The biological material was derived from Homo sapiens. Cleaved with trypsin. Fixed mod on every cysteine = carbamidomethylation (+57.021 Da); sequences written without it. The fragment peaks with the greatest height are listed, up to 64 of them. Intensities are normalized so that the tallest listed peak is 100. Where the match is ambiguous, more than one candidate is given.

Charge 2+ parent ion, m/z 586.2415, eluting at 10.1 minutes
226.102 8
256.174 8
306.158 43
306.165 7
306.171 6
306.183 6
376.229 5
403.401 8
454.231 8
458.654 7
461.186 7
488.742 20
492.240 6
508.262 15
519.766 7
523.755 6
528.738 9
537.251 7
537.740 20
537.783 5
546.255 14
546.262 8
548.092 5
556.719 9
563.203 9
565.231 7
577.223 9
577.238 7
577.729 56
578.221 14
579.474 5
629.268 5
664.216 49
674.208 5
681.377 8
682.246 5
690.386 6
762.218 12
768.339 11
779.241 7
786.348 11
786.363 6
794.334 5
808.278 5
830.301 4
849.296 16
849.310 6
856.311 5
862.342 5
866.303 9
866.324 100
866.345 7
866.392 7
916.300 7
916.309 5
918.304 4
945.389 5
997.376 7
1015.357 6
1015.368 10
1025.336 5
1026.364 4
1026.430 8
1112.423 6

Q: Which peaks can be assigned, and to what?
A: 256.174 = b2; 306.158 = y2; 458.654 = y6^2; 508.262 = b4; 537.251 = prec-H3PO4^2; 577.238 = prec-H2O^2; 577.729 = prec-NH3^2; 664.216 = y4; 762.218 = y5-NH3; 779.241 = y5; 849.296 = b6-NH3; 866.324 = b6; 916.300 = y6; 1015.368 = y7

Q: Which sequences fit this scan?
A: RVHDY[Phospho]DMR, firm, 99%

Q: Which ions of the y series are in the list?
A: y2, y4, y5, y6 and y7.